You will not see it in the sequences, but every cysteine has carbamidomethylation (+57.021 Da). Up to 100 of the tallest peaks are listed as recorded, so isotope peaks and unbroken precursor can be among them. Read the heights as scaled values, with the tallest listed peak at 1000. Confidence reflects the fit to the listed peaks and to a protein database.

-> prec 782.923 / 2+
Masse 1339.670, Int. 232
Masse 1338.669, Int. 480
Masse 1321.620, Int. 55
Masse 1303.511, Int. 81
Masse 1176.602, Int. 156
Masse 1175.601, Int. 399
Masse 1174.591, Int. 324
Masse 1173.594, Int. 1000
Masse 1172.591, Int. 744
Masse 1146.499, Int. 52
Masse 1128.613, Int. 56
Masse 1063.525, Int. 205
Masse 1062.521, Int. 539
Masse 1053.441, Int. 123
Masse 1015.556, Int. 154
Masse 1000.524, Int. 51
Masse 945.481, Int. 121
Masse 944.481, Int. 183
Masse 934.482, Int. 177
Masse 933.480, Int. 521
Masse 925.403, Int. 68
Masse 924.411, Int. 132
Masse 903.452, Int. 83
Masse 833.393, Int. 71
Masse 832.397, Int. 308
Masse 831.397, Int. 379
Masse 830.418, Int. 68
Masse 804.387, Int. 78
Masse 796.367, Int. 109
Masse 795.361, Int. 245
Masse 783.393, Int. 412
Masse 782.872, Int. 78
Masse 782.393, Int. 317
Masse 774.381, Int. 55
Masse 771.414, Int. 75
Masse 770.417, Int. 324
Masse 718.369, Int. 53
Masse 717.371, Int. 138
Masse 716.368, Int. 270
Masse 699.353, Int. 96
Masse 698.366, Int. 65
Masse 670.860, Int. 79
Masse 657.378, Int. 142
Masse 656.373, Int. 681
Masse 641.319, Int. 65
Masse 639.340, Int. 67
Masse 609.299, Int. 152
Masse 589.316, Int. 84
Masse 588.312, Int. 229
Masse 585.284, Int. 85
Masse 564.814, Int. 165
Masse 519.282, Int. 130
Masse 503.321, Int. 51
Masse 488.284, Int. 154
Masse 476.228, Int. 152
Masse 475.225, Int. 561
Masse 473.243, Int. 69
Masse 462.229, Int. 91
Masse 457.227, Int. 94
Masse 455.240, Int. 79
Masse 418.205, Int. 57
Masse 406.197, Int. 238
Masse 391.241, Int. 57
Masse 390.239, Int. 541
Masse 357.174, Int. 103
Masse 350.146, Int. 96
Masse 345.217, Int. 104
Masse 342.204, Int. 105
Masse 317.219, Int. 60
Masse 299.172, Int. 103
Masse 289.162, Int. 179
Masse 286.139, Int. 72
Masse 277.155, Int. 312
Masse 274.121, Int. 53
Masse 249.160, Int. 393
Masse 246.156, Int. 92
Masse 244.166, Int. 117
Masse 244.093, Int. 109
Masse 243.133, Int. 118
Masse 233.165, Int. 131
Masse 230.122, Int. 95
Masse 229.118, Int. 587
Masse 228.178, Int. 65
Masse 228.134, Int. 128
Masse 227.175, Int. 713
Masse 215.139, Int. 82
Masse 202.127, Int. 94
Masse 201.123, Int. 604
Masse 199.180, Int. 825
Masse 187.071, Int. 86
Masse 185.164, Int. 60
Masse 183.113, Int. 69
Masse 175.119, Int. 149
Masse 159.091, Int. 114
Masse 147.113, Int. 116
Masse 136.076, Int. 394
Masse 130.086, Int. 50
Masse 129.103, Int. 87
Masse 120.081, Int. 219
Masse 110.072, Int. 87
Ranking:
- IIYLEYNPAGNGIK: firm
PTMs: none | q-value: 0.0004 | Protein: Cytosol aminopeptidase domain-containing protein (PSYICH_LOCUS10985, A0A9P0D4G5) | Position in protein: 313-326 | Organism: Psylliodes chrysocephalus | Precursor neutral mass: 1563.831 Da | Order not fixed by the main ion series: P8-A9, G10-N11, G12-I13
Peak assignments: {"147.113": "y1", "317.219": "y3", "488.284": "y5", "656.373": "y7", "770.417": "y8", "933.480": "y9", "1062.521": "y10", "1175.601": "y11", "588.312": "y11++", "1338.669": "y12", "227.175": "b2", "390.239": "b3", "503.321": "b4", "129.103": "y1-H2O", "130.086": "y1-NH3", "639.340": "y7-NH3", "199.180": "a2", "406.197": "YLE internal", "519.282": "IYLE internal", "136.076": "Y immonium", "228.178": "b2 isotope", "391.241": "b3 isotope", "657.378": "y7 isotope", "771.414": "y8 isotope", "934.482": "y9 isotope", "1063.525": "y10 isotope", "1176.602": "y11 isotope", "1339.670": "y12 isotope"}

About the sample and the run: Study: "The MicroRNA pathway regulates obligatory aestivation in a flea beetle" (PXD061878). Source species: Psylliodes chrysocephalus. Sample details: material: whole body, adult females (pool of 4). Proteolytic enzyme: trypsin. Instrument: Q Exactive (fragmentation by HCD).